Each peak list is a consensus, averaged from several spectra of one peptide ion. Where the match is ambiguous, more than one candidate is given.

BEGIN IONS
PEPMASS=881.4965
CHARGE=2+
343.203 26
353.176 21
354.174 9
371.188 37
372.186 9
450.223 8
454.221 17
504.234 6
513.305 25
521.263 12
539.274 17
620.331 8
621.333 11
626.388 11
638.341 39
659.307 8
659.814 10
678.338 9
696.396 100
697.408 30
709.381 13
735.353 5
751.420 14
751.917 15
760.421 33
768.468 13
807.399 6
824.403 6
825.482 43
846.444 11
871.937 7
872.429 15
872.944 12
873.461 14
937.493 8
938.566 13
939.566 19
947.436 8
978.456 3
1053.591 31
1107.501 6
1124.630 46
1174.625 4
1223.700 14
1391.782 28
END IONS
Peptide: ELQPAVADIGAAIGLPAR
Certainty: very strong
Modified residues: none
Calculated mass: 1760.9785 Da
Explained intensity: 75%
Peak assignments:
m/z 696.396: y15++
m/z 1124.630: y12
m/z 825.482: y9
m/z 638.341: b6
m/z 371.188: b3
m/z 760.421: y16++
m/z 1053.591: y11
m/z 1391.782: y15
m/z 343.203: y3
m/z 513.305: y5
m/z 353.176: b3-H2O
m/z 539.274: b5
m/z 454.221: int PAVAD
m/z 751.917: y16-NH3++
m/z 1223.700: y13
m/z 768.468: y8
m/z 709.381: b7
m/z 938.566: y10
m/z 521.263: b5-H2O
m/z 626.388: y6
m/z 354.174: b3-H2O 13C
m/z 372.186: b3 13C
m/z 620.331: b6-H2O
m/z 937.493: b9
m/z 450.223: b4-H2O
m/z 824.403: b8

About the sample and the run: Sampled organism(s): Zea mays. Fragmentation method: CID.